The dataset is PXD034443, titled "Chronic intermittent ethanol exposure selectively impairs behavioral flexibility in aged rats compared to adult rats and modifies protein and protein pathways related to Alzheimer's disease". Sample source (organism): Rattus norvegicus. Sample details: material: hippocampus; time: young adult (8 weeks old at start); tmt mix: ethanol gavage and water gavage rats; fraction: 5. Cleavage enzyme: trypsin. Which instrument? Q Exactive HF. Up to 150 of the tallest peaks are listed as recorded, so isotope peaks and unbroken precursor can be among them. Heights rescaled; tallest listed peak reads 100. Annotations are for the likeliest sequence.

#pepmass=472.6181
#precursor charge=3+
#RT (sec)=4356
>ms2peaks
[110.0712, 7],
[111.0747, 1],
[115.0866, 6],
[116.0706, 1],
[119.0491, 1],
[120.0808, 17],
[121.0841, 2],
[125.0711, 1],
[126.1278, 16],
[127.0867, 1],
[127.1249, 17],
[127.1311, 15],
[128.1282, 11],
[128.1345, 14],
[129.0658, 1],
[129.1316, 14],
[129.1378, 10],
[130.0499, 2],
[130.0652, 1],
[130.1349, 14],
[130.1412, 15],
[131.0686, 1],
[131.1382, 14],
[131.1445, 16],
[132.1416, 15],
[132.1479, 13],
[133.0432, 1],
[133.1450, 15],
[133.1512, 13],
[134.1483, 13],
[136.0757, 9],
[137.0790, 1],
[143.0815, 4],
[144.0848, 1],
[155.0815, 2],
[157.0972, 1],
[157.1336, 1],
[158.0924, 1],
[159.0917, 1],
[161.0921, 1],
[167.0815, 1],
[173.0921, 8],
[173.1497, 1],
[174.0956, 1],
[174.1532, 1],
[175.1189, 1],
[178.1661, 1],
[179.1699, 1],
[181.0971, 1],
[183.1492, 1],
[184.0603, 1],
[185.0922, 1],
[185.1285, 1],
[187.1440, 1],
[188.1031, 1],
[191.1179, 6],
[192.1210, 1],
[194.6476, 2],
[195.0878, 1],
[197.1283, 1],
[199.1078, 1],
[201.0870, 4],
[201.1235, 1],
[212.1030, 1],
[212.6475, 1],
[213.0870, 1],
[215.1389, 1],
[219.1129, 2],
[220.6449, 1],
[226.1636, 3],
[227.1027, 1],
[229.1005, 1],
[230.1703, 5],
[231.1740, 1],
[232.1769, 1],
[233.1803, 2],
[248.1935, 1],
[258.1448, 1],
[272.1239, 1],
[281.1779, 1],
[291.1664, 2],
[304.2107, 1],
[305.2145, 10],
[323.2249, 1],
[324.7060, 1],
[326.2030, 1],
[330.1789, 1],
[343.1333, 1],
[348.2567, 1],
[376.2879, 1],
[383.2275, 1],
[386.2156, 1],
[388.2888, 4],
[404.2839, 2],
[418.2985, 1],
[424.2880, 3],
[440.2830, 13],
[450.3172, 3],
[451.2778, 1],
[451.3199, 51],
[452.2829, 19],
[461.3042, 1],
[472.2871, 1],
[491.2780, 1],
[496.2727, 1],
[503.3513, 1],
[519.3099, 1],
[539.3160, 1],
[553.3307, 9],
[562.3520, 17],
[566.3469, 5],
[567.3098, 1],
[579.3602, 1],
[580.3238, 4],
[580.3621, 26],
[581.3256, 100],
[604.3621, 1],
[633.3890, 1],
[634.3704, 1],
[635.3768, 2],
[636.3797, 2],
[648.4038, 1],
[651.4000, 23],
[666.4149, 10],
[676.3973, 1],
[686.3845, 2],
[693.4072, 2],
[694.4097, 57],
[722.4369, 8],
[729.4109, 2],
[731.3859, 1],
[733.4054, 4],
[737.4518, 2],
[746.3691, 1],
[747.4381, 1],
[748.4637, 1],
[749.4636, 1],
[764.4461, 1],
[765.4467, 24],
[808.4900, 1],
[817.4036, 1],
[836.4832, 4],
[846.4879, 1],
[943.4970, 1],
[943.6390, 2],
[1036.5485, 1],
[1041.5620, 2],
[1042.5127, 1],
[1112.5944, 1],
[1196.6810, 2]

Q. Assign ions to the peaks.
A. y1 +K[+304.2071] = 451.3199 | y1²⁺ = 226.1636 | y2 +E = 580.3621 | y3 +A = 651.4000 | y3²⁺ = 326.2030 | y4 +A = 722.4369 | b1 +[+304.2071]-F = 452.2829 | b2 +E = 581.3256 | b3 +I = 694.4097 | b4 +A = 765.4467 | b5 +A = 836.4832 | y2-H2O = 562.3520 | y3-H2O = 633.3890 | y3-NH3 = 634.3704 | b3-H2O = 676.3973 | b4-H2O = 747.4381 | a1 = 424.2880 | a2 = 553.3307 | a3 = 666.4149 | a4 = 737.4518 | a5 = 808.4900 | int AA-CO = 115.0866 | int AA = 143.0815 | int IA-CO = 157.1336 | int AE-CO = 173.0921 | int IA = 185.1285 | int AE = 201.0870 | int AAE = 272.1239 | imm F = 120.0808 | whole tag = 305.2145 | reporter ion = 126.1278 | reporter ion = 127.1249 | reporter ion = 127.1311 | reporter ion = 128.1282 | reporter ion = 128.1345 | reporter ion = 129.1316 | reporter ion = 129.1378 | reporter ion = 130.1349 | reporter ion = 130.1412 | reporter ion = 131.1382 | reporter ion = 131.1445 | reporter ion = 132.1416 | reporter ion = 132.1479 | reporter ion = 133.1450 | reporter ion = 133.1512 | reporter ion = 134.1483 | imm F isotope = 121.0841 | int AA isotope = 144.0848 | int AE-CO isotope = 174.0956

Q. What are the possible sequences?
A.
1. [+304.2071]-FEIAAEK[+304.2071], very high, 99%

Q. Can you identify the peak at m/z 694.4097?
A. m/z 694.4097: b3, the first 3 residues (FEI), charge 1+.

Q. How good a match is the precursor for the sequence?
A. The deviation from the calculated m/z of 472.6178 is +0.5 ppm.